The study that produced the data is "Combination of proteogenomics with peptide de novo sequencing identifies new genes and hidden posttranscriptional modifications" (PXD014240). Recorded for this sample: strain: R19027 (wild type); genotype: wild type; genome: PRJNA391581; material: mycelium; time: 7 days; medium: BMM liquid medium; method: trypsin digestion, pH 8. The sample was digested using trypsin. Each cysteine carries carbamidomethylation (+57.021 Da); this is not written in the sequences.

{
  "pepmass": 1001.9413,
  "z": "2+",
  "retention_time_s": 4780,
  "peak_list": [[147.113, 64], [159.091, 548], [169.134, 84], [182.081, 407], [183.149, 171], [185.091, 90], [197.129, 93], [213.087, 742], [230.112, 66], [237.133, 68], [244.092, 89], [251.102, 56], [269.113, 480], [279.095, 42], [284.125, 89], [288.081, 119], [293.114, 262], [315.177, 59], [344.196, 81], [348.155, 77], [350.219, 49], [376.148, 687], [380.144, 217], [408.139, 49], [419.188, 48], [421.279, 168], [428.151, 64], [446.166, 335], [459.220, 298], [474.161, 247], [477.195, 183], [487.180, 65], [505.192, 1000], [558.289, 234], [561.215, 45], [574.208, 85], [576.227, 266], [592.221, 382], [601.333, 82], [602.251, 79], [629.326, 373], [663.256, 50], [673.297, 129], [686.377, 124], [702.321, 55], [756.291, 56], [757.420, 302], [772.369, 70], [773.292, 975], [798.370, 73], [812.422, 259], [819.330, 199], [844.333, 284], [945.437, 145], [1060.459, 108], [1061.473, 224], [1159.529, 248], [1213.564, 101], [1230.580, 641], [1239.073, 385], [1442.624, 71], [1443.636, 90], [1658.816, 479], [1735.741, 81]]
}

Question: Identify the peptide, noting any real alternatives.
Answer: GDDWKPVFDVAPDYESY (99%)

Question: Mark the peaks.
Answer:
m/z 159.091: W immonium
m/z 182.081: y1
m/z 251.102: y2-H2O
m/z 269.113: y2
m/z 288.081: b3
m/z 344.196: internal PVF
m/z 376.148: internal PDY
m/z 380.144: y3-H2O
m/z 408.139: internal DYE
m/z 446.166: a4
m/z 459.220: internal PVFD
m/z 474.161: b4
m/z 505.192: internal PDYE
m/z 558.289: internal PVFDV
m/z 561.215: y4
m/z 592.221: internal PDYES
m/z 602.251: b5
m/z 629.326: internal PVFDVA
m/z 773.292: y6
m/z 798.370: b7
m/z 844.333: y7
m/z 945.437: b8
m/z 1060.459: b9
m/z 1159.529: b10
m/z 1213.564: b11-NH3
m/z 1230.580: b11
m/z 1442.624: b13
m/z 1443.636: b13 isotope

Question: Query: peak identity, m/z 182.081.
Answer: The identity of the m/z 182.081 peak is y1: the last residue (Y), charge 1+.

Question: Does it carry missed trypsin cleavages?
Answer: No.